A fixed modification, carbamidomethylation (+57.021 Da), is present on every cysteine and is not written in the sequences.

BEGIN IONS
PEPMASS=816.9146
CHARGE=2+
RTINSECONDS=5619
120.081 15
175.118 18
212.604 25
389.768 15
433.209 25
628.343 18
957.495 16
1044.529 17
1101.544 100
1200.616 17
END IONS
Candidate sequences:
1) FGIDVGSTLDNPELR (0.90)
Modifications: none
Formula: C71H113N19O25
Mass error: -0.5 ppm
Bond coverage: 6 of 14
Measured neutral mass: 1631.815 Da
Marked peaks:
y10: 1101.544
b4: 433.209
y5: 628.343
y1: 175.118
y9: 1044.529
y11: 1200.616
y8: 957.495
immonium F: 120.081

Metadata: The sample analysed here came from Microbacterium sp. Sample conditions: strain: Viu2A. enzyme=trypsin. Tandem mass spectra were obtained on Q Exactive HF.